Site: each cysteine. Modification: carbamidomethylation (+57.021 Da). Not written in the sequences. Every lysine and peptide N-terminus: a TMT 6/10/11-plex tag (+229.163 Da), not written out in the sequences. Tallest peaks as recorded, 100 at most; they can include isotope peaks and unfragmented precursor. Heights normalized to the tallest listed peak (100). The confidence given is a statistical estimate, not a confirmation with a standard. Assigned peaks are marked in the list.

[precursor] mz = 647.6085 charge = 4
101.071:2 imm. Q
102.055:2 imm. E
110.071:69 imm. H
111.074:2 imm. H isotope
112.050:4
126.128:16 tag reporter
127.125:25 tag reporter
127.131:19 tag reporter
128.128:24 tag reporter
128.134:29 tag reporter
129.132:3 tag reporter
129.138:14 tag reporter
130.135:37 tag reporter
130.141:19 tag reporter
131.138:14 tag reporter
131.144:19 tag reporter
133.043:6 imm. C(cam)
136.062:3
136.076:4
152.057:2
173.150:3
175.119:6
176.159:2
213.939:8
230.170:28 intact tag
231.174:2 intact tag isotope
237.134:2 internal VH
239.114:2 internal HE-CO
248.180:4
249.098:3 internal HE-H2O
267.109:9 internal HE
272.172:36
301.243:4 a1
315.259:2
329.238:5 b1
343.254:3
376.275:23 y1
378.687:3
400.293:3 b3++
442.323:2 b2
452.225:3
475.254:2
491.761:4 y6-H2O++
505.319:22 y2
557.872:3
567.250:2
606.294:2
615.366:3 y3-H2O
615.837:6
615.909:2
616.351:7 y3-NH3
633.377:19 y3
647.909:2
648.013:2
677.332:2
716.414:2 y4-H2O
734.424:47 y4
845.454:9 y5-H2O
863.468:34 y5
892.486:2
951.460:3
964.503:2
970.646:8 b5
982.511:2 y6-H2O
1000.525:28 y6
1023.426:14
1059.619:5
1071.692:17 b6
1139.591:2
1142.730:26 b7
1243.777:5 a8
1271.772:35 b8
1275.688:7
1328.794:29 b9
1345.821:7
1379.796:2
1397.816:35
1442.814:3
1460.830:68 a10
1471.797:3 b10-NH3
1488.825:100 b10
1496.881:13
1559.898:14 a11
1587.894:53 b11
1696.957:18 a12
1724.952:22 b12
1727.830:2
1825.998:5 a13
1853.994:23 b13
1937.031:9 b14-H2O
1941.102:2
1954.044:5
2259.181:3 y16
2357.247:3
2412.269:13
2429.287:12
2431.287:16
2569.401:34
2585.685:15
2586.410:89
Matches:
1) VLKGNTAEGCVHETQEK 99%
Modified residues: only the fixed ones
Elemental formula: C102[13C]12H190N27[15N]3O35S
Calculated mass: 2586.4044 Da
Precursor error: +0.2 ppm
Explained intensity: 72%
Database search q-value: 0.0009
Protein: Myb-binding protein 1A (MYBBP1A, Q9BQG0)
Position in protein: 933-949
Species: Homo sapiens
Measured neutral mass: 2586.405 Da
Order not fixed by the main ion series: G4-N5

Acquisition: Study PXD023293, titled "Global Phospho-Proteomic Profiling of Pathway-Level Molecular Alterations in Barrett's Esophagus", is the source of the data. This one is from Homo sapiens. Experimental condition: material: esophageal biopsy; multiplexed: Barrett's esophagus, paired adjacent normal and non-Barrett's control biopsies. The protein sample was treated with trypsin for digestion. Spectrometer: Q Exactive HF-X. These are deconvoluted peaks, so an ion of higher charge, the precursor included, can appear at its 1+ m/z.